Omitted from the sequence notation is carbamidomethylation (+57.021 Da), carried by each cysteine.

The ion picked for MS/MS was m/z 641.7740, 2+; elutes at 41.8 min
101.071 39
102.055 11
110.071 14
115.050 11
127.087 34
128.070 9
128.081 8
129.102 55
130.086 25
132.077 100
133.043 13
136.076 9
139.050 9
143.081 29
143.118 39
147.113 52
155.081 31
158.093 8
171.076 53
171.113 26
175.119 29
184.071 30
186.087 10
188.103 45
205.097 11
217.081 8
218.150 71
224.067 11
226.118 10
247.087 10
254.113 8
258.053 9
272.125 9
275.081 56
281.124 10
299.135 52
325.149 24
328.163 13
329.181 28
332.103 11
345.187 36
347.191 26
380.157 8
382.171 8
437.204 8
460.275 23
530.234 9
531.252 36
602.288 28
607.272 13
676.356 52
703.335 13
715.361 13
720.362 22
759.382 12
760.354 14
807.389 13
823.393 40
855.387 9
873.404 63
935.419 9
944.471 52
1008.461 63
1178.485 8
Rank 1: NCGQM[Oxidation]SEIEAK
Estimated confidence: firm, 99%
Other candidates: n/a
Molecular formula: C49H83N15O21S2; Theoretical neutral mass: 1281.5329 Da; Mass error: +0.4 ppm; Explained intensity: 40%; Bonds covered: 8 of 10; Organism: Mus musculus; Neutral mass: 1281.533 Da
Matched peaks:
imm Q	101.07
imm E	102.06
y1-H2O	129.10
y1-NH3	130.09
imm C(cam)	133.04
y1	147.11
y2	218.15
a2	247.09
b2-NH3	258.05
b2	275.08
y3-H2O	329.18
b3	332.10
y3	347.19
y4	460.28
y6	676.36
y7	823.39
y9-CH4SO	944.47
y9	1008.46

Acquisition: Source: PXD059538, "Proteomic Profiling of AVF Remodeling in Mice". Species: Mus musculus. Conditions of this sample: material: inferior vena cava tissue; time: postoperative day 7. The protein sample was treated with trypsin for digestion. The experiment used Q Exactive HF as its mass spectrometer.